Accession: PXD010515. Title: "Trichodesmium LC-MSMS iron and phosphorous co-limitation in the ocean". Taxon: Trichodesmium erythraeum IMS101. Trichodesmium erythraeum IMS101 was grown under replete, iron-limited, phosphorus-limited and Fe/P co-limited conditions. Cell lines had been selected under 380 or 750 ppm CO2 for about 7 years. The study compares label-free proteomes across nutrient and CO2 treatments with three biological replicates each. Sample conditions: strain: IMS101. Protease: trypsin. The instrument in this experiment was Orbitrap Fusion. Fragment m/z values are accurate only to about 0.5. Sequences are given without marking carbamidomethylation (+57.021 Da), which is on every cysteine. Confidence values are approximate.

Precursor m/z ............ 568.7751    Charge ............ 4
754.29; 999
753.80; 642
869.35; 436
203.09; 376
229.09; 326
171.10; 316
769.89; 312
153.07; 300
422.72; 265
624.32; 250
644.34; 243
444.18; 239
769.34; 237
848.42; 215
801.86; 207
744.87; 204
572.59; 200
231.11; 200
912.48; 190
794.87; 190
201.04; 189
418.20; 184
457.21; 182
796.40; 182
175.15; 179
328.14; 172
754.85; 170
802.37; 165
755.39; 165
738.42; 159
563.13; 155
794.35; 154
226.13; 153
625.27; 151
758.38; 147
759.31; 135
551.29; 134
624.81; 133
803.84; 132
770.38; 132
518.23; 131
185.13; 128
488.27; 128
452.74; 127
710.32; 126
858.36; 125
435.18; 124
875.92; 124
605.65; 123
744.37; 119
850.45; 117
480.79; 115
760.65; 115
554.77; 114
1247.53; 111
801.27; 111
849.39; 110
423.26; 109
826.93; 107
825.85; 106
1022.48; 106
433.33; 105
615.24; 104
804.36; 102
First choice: TEPMVINM(ox)GPHHPSM(ox)HGVLR - 85%
PTMs: oxidation on M8 and oxidation on M15; Error: +0.1 ppm; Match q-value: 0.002; Neutral mass: 2271.071 Da
Interpreted peaks: 175.15 y1, 203.09 a2, 231.11 b2, 328.14 b3, 444.18 y4, 572.59 y15+++, 605.65 y16+++, 710.32 y6-H2O, 744.37 y13++, 801.86 y14++, 858.36 y15++, 912.48 y8